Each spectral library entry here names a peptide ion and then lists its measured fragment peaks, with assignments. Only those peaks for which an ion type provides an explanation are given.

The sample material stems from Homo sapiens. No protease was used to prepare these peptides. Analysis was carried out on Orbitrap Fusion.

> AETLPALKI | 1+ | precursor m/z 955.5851
141.102 9 PA-CO internal
169.097 52 PA internal
173.092 9 a2
201.087 25 b2
215.139 2 TL internal
242.187 34 y2-H2O
260.197 39 y2
282.182 70 LPA internal
302.135 59 b3
373.281 13 y3
383.229 3 TLPA internal
387.223 5 a4
397.209 24 b4-H2O
410.277 47 PALK internal
415.220 9 b4
484.275 4 a5
494.262 6 b5-H2O
512.274 4 b5
541.371 100 y5
565.299 23 b6-H2O
583.311 17 b6
654.461 4 y6
668.400 7 a7
678.383 7 b7-H2O
696.394 12 b7
755.503 4 y7
937.570 4 parent-H2O
Assignment confidence: 99%

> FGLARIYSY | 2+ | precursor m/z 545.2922
120.081 69 immonium F
136.076 19 immonium Y
177.103 8 a2
182.082 23 y1
205.097 9 b2
251.103 4 y2-H2O
269.114 15 y2
318.182 1 b3
341.230 2 LAR internal
398.252 6 GLAR internal
454.315 2 LARI internal
504.296 2 ARIY internal
528.291 3 b5-NH3
630.411 8 a6
658.404 12 b6
701.362 12 y5
754.390 2 y6-H2O
772.400 43 y6
793.474 29 a7
821.469 15 b7
880.506 24 a8
885.483 37 y7
890.489 7 b8-H2O
908.498 10 b8
924.490 4 y8-H2O
942.506 100 y8
Assignment confidence: 99%